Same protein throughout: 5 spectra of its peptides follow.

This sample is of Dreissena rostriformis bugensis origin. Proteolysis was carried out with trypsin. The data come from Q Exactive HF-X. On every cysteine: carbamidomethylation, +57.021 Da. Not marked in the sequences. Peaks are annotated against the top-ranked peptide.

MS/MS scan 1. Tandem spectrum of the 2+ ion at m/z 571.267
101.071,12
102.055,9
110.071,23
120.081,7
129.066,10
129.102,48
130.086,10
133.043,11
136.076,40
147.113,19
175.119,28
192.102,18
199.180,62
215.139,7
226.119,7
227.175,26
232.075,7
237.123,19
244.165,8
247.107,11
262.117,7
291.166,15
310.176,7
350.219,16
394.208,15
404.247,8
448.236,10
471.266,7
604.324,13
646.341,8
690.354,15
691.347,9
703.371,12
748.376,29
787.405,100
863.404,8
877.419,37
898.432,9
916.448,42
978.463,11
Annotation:
175.119 → y1+ +R
448.236 → y3+ +IC
604.324 → y5+ +GV
748.376 → y7+ +GS
877.419 → y8+ +E
978.463 → y9+ +T
247.107 → b2-H2O+
237.123 → a2+
102.055 → imm(E)
133.043 → imm(C(cam))
136.076 → imm(Y)
Hits: {"YTEGSGVICR": "high, 99%"}

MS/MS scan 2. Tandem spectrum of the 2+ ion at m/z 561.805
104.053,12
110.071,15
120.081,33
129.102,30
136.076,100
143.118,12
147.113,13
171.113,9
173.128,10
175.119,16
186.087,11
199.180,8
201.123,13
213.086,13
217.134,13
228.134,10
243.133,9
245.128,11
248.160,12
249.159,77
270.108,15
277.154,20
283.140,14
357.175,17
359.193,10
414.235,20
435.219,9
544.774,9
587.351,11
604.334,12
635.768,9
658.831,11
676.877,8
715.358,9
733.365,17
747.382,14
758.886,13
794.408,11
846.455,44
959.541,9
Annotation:
147.113 → y1+ +K
248.160 → y2+ +T
604.334 → y5+ +NIE
733.365 → y6+ +E
846.455 → y7+ +L
959.541 → y8+ +L
277.154 → b2+ +YL
129.102 → y1-H2O+
359.193 → y3-H2O+
715.358 → y6-H2O+
249.159 → a2+
228.134 → int NI
243.133 → int LE
357.175 → int LEN
136.076 → imm(Y)
Hits: {"YLLENIETK": "high, 99%"}

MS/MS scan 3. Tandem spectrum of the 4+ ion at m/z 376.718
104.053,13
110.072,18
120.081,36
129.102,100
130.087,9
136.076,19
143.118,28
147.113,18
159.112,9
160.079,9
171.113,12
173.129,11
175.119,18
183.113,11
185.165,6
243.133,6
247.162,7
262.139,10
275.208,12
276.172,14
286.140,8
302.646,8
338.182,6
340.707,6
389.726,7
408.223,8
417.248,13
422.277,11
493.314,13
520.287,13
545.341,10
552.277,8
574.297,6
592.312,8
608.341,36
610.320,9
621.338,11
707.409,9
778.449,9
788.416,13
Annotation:
147.113 → y1+ +K
275.208 → y2+ +K
422.277 → y3+ +F
493.314 → y4+ +A
247.162 → y4++
608.341 → y5+ +D
707.409 → y6+ +V
778.449 → y7+ +A
389.726 → y7++
129.102 → y1-H2O+
130.087 → y1-NH3+
610.320 → b6-NH3+
286.140 → int AVD
120.081 → imm(F)
Hits: {"QVKPSSVAVDAFKK": "high, 99%"}

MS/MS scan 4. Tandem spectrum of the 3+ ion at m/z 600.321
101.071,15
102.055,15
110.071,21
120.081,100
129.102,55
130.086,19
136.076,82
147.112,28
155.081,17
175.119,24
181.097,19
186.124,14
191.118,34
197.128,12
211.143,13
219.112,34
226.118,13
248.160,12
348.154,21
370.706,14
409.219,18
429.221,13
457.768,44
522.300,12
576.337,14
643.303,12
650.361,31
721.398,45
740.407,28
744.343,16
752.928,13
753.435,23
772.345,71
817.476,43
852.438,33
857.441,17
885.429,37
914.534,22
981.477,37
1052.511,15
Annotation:
147.112 → y1+ +K
248.160 → y2+ +T
576.337 → y5+ +NTL
817.476 → y8+ +GAI
914.534 → y9+ +P
457.768 → y9++
721.398 → y13++
643.303 → b5+
772.345 → b6+ +E
885.429 → b7+ +L
129.102 → y1-H2O+
130.086 → y1-NH3+
226.118 → int PGA
102.055 → imm(E)
Hits: {"LEDREELPGAINTLTK": "high, 99%"}
Likely interfering peptide: FAEMAQIYAR (2+), giving y1+ 175.119, b2+ 219.112, b3+ 348.154, y3+ 409.219, y4+ 522.300, y5+ 650.361, y7+ 852.438, y8+ 981.477, y9+ 1052.511

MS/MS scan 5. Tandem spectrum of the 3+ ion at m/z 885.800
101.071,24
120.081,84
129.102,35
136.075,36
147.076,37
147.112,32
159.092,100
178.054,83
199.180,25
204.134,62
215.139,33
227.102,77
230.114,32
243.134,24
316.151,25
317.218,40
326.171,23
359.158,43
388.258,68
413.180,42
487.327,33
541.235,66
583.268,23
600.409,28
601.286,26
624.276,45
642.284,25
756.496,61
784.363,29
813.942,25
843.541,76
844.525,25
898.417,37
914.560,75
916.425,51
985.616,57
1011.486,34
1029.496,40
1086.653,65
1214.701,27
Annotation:
147.112 → y1+ +K
204.134 → y2+ +G
317.218 → y3+ +L
388.258 → y4+ +A
487.327 → y5+ +V
600.409 → y6+ +L
756.496 → y8+ +GV
843.541 → y9+ +S
914.560 → y10+ +A
985.616 → y11+ +A
1086.653 → y12+ +T
1214.701 → y13+ +Q
813.942 → y16++ +PEW
243.134 → b2+ +EL
601.286 → b5+ +TQE
916.425 → b8+ +TDV
1029.496 → b9+ +I
129.102 → y1-H2O+
326.171 → b3-H2O+
583.268 → b5-H2O+
898.417 → b8-H2O+
1011.486 → b9-H2O+
215.139 → a2+
227.102 → int PE
230.114 → int TQ
316.151 → int TDV
359.158 → int TQE
413.180 → int PEW
642.284 → int PEWQT
101.071 → imm(Q)
159.092 → imm(W)
Hits: {"ELTQETDVIPEWQTAASGVLVALGK": "high, 99%"}

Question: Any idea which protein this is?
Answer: Maestro heat-like repeat-containing protein family member 1 (DPMN_177843, A0A9D4IM11, Dreissena polymorpha).